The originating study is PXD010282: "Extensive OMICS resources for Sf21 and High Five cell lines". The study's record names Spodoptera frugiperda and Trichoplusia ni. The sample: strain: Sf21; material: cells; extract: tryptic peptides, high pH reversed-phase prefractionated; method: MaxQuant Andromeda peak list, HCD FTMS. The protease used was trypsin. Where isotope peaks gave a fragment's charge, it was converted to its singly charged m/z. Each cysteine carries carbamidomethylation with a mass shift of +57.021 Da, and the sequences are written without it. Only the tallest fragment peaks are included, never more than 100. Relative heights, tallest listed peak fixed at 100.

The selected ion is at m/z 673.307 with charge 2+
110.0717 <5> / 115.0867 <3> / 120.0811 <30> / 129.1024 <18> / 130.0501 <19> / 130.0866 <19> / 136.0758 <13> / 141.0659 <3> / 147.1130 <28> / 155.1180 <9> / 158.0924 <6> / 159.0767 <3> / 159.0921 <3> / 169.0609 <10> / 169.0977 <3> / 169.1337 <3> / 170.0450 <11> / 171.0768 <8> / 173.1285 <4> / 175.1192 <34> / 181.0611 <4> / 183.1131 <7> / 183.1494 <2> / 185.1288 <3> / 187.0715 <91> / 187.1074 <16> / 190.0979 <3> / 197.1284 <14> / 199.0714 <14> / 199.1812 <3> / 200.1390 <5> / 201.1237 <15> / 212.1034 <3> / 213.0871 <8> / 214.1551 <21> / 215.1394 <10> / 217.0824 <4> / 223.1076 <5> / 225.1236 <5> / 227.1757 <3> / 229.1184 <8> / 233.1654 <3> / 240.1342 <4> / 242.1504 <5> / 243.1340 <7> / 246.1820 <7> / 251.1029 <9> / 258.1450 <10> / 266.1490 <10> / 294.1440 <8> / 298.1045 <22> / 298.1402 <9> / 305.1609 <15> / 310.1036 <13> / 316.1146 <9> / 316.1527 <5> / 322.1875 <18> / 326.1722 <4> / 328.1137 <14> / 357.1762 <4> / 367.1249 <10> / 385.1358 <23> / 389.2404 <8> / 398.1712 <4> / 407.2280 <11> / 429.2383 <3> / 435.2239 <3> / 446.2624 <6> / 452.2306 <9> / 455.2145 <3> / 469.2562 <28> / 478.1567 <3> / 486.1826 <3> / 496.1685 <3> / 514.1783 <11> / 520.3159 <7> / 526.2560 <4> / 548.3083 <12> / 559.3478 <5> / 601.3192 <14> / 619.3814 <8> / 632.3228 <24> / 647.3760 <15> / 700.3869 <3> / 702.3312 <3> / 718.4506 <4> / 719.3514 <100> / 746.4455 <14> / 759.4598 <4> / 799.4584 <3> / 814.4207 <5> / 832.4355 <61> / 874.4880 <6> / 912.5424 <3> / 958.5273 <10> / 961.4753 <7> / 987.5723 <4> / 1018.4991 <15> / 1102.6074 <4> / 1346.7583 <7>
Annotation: y1 (175.1192), y2 (322.1875), y3 (469.2562), y4 (632.3228), y5 (719.3514), y6 (832.4355), y7 (961.4753), y8 (1018.4991), b2 (199.0714), b3 (328.1137), b4 (385.1358), b5 (514.1783), y1-NH3 (158.0924), y2-NH3 (305.1609), y3-NH3 (452.2306), y5-NH3 (702.3312), y6-H2O (814.4207), b2-H2O (181.0611), b3-H2O (310.1036), b4-H2O (367.1249), b5-H2O (496.1685), a2 (171.0768), a5 (486.1826), int. EG-CO (159.0767), int. EG-H2O (169.0609), int. IS-CO (173.1285), int. IS-H2O (183.1131), int. EG (187.0715), int. IS (201.1237), int. EI-CO (215.1394), int. SE (217.0824), int. SY-CO (223.1076), int. EI-H2O (225.1236), int. EI (243.1340), int. SY (251.1029), int. EGE-H2O (298.1045), int. EGE (316.1146), int. SYF (398.1712), imm(F) (120.0811), imm(Y) (136.0758)
Peptide candidates:
  [-17.0265]-QSEGEISYFFR, 99%
Calculated mass: 1344.5986 Da
Share of listed intensity explained: 60%
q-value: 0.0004